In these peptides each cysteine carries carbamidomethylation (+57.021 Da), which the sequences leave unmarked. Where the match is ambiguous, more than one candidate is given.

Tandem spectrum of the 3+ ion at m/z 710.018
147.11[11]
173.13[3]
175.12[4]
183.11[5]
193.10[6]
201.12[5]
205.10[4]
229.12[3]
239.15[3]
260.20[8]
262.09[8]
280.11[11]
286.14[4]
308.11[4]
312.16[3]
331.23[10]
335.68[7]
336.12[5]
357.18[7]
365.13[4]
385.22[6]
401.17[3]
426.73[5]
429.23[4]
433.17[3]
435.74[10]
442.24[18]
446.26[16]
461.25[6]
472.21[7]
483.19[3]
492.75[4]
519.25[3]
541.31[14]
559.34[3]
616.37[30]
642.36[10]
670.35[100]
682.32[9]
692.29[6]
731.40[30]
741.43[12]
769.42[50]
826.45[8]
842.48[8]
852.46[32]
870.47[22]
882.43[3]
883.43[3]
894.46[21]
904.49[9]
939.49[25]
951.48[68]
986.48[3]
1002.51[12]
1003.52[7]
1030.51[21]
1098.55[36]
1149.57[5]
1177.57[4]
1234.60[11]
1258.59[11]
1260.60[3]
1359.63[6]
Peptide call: VRADVEVTCFGYDGIDAIK, almost certain
Mods: only the fixed ones | Elemental formula: C93H146N24O31S | Intensity explained: 86% | Backbone bonds with an ion: 15 of 18 | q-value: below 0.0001 | From protein: Eukaryotic translation initiation factor 2 subunit alpha (FUG_LOCUS356207, A0A2H3FK64) | Residues: 184-202 | Precursor neutral mass: 2127.032 Da
Interpreted peaks:
147.11 → y1
173.13 → VT-CO internal
183.11 → VT-H2O internal
201.12 → VT internal
205.10 → FG internal
229.12 → VE internal
239.15 → b2-NH3
260.20 → y2
262.09 → TC internal
280.11 → CF-CO internal
286.14 → ADV internal
308.11 → CF internal
331.23 → y3
335.68 → b6 2+
336.12 → GYD internal
357.18 → GIDA internal
365.13 → CFG internal
385.22 → b7 2+
401.17 → DGID internal
426.73 → b8-H2O 2+
429.23 → y4-NH3
435.74 → b8 2+
442.24 → b4
446.26 → y4
483.19 → FGYD internal
541.31 → b5
559.34 → y5
616.37 → y6
642.36 → a6
670.35 → b6
731.40 → y7
741.43 → a7
769.42 → b7
842.48 → a8
852.46 → b8-H2O
870.47 → b8
894.46 → y8
951.48 → y9
1002.51 → a9
1030.51 → b9
1098.55 → y10
1149.57 → a10
1177.57 → b10
1234.60 → b11
1258.59 → y11
1359.63 → y12

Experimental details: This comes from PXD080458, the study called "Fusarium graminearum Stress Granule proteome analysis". The sample analysed here came from Fusarium graminearum. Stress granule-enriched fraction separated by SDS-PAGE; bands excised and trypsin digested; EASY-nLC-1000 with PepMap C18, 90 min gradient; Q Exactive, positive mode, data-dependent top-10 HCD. Sample conditions: extract: stress granule-enriched fraction. The proteins were cleaved with trypsin. Instrument | Q Exactive.